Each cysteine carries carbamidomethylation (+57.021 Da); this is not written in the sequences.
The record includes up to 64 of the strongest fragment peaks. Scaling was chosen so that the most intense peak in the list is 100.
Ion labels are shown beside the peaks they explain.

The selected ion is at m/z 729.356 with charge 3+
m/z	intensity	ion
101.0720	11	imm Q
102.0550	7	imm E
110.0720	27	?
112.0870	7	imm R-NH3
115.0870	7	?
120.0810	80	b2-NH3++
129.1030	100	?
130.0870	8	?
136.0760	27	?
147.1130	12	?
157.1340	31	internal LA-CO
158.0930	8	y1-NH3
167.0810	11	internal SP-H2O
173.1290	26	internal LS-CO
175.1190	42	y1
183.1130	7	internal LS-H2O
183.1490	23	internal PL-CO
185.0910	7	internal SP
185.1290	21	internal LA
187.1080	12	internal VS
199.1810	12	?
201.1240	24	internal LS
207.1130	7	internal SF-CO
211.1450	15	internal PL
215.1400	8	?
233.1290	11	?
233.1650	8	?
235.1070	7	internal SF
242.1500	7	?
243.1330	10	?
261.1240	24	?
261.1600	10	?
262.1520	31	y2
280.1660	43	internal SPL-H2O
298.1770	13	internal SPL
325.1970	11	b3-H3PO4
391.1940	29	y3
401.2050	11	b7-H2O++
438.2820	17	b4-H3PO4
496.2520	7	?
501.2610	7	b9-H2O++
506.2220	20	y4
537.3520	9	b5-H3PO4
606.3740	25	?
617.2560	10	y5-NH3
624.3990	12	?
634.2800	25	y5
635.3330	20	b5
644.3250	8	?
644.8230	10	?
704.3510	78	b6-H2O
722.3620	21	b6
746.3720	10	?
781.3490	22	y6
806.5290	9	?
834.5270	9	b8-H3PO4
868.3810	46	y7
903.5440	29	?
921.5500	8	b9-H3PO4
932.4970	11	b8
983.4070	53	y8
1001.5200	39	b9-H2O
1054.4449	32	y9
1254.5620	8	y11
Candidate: RVS[+79.9663]IVSPLSLADSFQDESR
Estimated confidence: almost certain
PTMs: phosphorylation on S3; Chemical formula: C90H149N26O35P; Monoisotopic mass: 2185.0416 Da; Share of listed intensity explained: 71%; Bond coverage: 12 of 18; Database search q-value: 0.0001; Protein match: Uncharacterized protein (NCU00003, Q7RYA2); Protein positions: 75-93; Organism: Neurospora crassa; Neutral mass: 2185.046 Da

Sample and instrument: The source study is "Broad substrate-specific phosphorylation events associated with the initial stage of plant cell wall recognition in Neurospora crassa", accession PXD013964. The sample was sourced from Neurospora crassa. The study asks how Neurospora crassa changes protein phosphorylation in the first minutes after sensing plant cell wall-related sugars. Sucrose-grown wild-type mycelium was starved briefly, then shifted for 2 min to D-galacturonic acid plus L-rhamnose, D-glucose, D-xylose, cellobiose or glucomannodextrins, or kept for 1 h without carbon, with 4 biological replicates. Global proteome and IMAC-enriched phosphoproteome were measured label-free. Sample conditions: strain: FGSC 2489; genotype: wild type; medium: Vogel's salts, pre-grown on 2% sucrose; treatment: D-glucose; dose: 2 mM; time: 2 minute; extract: IMAC phosphopeptide enrichment. The protease here was trypsin. MS used: Q Exactive.